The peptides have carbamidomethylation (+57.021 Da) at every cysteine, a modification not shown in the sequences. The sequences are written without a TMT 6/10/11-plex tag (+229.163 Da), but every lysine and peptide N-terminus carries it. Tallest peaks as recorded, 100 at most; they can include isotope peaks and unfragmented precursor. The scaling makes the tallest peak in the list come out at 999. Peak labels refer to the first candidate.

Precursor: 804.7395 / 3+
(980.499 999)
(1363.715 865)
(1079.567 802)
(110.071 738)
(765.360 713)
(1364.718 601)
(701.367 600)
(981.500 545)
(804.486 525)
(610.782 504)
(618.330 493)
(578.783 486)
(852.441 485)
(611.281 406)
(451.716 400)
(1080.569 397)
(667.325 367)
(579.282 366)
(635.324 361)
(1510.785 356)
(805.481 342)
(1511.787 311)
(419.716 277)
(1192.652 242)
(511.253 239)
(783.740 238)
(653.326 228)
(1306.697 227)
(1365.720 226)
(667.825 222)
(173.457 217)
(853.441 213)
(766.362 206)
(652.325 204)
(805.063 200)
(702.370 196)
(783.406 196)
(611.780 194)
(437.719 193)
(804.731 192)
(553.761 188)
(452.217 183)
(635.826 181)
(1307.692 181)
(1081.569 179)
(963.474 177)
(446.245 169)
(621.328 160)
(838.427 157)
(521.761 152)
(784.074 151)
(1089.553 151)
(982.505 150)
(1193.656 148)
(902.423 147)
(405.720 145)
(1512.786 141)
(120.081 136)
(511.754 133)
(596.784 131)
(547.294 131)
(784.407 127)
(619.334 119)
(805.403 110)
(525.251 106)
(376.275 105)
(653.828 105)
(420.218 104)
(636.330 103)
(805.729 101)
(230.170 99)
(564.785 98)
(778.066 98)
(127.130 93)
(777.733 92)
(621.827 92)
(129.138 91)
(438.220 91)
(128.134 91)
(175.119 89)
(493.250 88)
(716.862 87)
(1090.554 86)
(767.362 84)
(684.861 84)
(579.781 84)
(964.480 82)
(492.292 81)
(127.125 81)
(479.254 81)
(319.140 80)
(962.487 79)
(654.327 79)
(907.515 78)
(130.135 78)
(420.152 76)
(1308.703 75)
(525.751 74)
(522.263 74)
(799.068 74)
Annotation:
175.119 → y1 +R
492.292 → y4 +FLG
652.325 → y5 +C
852.441 → y7 +SI
980.499 → y8 +Q
1079.567 → y9 +V
1192.652 → y10 +L
1306.697 → y11 +N
1363.715 → y12 +G
1510.785 → y13 +F
446.245 → b2 +TD
547.294 → b3 +T
618.330 → b4 +A
765.360 → b5 +M(ox)
902.423 → b6 +H
451.716 → b6^2+
525.251 → b7^2+ +F
553.761 → b8^2+ +G
610.782 → b9^2+ +N
667.325 → b10^2+ +L
716.862 → b11^2+ +V
962.487 → y8-H2O
963.474 → y8-NH3
701.367 → b5-CH4SO
838.427 → b6-CH4SO
783.406 → precursor-CH4SO^3+
799.068 → precursor-NH3^3+
319.140 → FGN internal
110.071 → immonium H
120.081 → immonium F
230.170 → intact tag
127.125 → reporter ion
127.130 → reporter ion
128.134 → reporter ion
129.138 → reporter ion
130.135 → reporter ion
452.217 → b6^2+ iso1
525.751 → b7^2+ iso1
611.281 → b9^2+ iso1
611.780 → b9^2+ iso2
619.334 → b4 iso1
667.825 → b10^2+ iso1
702.370 → b5-CH4SO iso1
766.362 → b5 iso1
767.362 → b5 iso2
783.740 → precursor-CH4SO^3+ iso1
784.074 → precursor-CH4SO^3+ iso2
784.407 → precursor-CH4SO^3+ iso3
853.441 → y7 iso1
964.480 → y8-NH3 iso1
981.500 → y8 iso1
982.505 → y8 iso2
1080.569 → y9 iso1
1081.569 → y9 iso2
1193.656 → y10 iso1
1307.692 → y11 iso1
1308.703 → y11 iso2
1364.718 → y12 iso1
1365.720 → y12 iso2
1511.787 → y13 iso1
1512.786 → y13 iso2
Best hit: TDTAM(ox)HFGNLVQSICFLGR
Est. probability: 99%
Modifications: oxidation on M5 | Formula: C102[13C]4H167N28[15N]O31S2 | Precursor error: +1.6 ppm | Matched intensity: 71% | Cleavages seen: 14 of 18 | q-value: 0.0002 | Source protein: Inactive serine protease 54 (PRSS54, Q6PEW0) | Protein's organism: Homo sapiens | Precursor neutral mass: 2411.197 Da | Residues whose order the peaks leave open: T1-D2, S13-I14, F16-G18

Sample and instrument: The sample was sourced from Homo sapiens. Sample conditions: material: sperm from semen; clinical group: normal. Digest: trypsin. MS2 spectra: HCD, acquired on Orbitrap Fusion.